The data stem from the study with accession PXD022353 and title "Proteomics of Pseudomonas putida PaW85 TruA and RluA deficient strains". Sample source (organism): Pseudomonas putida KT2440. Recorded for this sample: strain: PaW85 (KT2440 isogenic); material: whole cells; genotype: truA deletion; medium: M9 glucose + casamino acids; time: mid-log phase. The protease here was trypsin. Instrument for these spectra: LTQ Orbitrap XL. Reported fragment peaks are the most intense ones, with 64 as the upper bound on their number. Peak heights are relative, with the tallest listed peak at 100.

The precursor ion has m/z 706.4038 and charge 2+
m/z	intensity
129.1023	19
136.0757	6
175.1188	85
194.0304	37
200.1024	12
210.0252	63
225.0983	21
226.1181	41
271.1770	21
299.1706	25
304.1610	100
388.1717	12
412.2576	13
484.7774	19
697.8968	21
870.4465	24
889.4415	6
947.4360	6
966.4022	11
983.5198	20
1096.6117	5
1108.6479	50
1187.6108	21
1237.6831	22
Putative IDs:
- AAGVLIALNREER, 90%
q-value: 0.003 | Species: Pseudomonas putida | Measured neutral mass: 1410.793 Da | Order not fixed by the main ion series: A1-G3, I6-E11
Fragment ions:
175.1188  y1
200.1024  b3
271.1770  a4
299.1706  b4
304.1610  y2
412.2576  b5
697.8968  precursor-NH3++
870.4465  y7-NH3
983.5198  y8-NH3
1096.6117  y9-NH3
1108.6479  b11
1237.6831  b12